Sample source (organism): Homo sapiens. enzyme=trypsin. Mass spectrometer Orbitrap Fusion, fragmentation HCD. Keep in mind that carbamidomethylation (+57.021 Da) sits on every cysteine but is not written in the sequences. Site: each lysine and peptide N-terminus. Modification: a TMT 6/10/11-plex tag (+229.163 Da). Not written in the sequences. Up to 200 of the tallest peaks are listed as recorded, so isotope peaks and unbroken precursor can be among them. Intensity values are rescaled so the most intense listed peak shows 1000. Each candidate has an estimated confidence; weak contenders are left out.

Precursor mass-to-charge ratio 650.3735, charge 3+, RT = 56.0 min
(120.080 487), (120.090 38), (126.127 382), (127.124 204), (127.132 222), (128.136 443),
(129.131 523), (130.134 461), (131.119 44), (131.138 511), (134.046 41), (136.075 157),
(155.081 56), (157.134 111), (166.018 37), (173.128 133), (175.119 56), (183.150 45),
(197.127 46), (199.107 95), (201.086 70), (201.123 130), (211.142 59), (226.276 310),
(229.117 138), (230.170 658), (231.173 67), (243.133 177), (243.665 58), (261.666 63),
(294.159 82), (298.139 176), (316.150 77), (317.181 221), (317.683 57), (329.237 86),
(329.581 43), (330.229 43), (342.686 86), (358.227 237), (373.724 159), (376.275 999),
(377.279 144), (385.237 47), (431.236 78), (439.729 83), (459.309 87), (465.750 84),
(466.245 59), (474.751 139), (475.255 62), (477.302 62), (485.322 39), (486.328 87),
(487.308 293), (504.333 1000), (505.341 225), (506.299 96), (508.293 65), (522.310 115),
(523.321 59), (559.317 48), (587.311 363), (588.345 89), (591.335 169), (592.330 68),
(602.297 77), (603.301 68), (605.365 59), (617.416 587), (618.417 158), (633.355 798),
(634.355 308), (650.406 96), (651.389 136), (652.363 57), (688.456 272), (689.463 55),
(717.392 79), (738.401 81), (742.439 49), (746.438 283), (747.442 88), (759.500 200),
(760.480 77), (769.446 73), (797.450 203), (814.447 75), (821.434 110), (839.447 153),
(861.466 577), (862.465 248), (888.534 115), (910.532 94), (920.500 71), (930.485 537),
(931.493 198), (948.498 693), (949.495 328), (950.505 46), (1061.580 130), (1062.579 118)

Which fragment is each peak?
y1 at 376.28, y2 at 504.33, y3 at 617.42, y4 at 688.46, y6 at 888.53, b1 at 358.23, b3 at 633.36, b4 at 746.44, b5 at 861.47, b6 at 948.50, b7 at 1061.58, y2-NH3 at 487.31, b6-H2O at 930.49, a2 at 477.30, a3 at 605.37, a6 at 920.50, internal-SL-CO at 173.13, internal-EA at 201.09, internal-SL at 201.12, internal-LD at 229.12, internal-LE at 243.13, internal-LDS-H2O at 298.14, internal-LDS at 316.15, imm F at 120.08, intact tag at 230.17, reporter ion at 126.13, reporter ion at 127.12, reporter ion at 127.13, reporter ion at 128.14, reporter ion at 129.13, reporter ion at 130.13, reporter ion at 131.14, intact tag isotope at 231.17, y1 isotope at 377.28, y2 isotope at 505.34, y3 isotope at 618.42, b3 isotope at 634.36, y4 isotope at 689.46, b4 isotope at 747.44, b5 isotope at 862.47, b6-H2O isotope at 931.49, b6 isotope at 949.50, b6 2nd isotope at 950.51, b7 isotope at 1062.58

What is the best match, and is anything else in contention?
QFQLDSLEAALQK, probability 0.99

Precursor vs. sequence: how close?
Theory gives m/z 650.3751; the error is then -2.5 ppm.

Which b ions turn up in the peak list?
b1, b3, b4, b5, b6 and b7.

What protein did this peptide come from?
Centromere protein F (CENPF, P49454), residues 38 to 50.

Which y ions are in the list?
y1, y2, y3, y4 and y6.